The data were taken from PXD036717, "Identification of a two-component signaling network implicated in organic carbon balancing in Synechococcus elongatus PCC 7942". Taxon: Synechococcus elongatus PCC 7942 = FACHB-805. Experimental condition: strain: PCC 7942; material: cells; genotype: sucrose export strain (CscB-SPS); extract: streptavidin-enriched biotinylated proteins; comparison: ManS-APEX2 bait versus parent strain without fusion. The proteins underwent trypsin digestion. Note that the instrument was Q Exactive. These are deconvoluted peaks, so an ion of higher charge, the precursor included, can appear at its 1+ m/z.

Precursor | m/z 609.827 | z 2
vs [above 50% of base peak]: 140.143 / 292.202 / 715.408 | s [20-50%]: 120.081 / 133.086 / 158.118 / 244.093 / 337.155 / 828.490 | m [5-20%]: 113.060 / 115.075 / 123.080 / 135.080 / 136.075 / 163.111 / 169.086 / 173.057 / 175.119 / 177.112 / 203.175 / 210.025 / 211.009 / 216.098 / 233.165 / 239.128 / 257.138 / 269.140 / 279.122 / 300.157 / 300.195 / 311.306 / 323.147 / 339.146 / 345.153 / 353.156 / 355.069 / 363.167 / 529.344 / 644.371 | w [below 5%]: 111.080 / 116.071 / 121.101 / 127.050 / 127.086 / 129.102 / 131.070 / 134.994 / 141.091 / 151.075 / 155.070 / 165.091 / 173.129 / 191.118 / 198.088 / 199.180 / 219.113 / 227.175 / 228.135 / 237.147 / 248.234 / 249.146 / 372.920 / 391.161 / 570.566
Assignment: GDAFIADLIQR (near certain)
Chemical formula: C54H87N15O17
Calculated mass: 1217.6404 Da
Intensity explained: 30%
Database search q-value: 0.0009
Precursor neutral mass: 1217.639 Da
Stretches of unproven order: G1-D2, L8-Q10
Peak assignments:
| m/z | ion |
|---|---|
| 120.081 | F immonium |
| 173.057 | b2 |
| 175.119 | y1 |
| 216.098 | a3 |
| 244.093 | b3 |
| 300.157 | int(IAD) |
| 363.167 | a4 |
| 391.161 | b4 |
| 529.344 | y4 |
| 644.371 | y5 |
| 715.408 | y6 |
| 828.490 | y7 |